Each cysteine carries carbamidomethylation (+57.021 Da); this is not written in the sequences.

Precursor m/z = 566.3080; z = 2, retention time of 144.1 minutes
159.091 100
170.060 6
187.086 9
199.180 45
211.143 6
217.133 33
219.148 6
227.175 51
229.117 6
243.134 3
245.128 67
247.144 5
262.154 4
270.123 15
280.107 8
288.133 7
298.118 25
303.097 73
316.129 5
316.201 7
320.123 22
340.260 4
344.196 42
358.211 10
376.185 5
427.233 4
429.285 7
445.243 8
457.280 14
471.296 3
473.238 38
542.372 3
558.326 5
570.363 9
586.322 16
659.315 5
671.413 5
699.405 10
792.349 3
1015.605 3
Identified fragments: 320.12 is y2 +WD | 792.35 is y6 | 227.18 is b2 +LL | 340.26 is b3 +L | 199.18 is a2 | 344.20 is int(PFV) | 358.21 is int(LPF) | 376.19 is int(FVE) | 457.28 is int(LPFV) | 471.30 is int(LLPF) | 473.24 is int(PFVE) | 659.32 is int(PFVEW) | 159.09 is imm(W)
Suggested sequence: LLLPFVEWD (probable, 90%)
Molecular formula: C57H82N10O14
Theoretical neutral mass: 1130.6012 Da
Precursor error: +0.2 ppm
Backbone bonds with an ion: 3 of 8
Organism: Ruegeria pomeroyi
Stretches of unproven order: P4-E7, W8-D9

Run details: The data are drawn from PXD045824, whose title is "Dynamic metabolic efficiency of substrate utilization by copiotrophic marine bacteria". Organisms in this study: Alteromonas macleodii and Ruegeria pomeroyi DSS-3. Experimental condition: strain: DSS-3; material: cells; medium: glucose + acetate. The digest was prepared with trypsin. Instrument used: Orbitrap Fusion.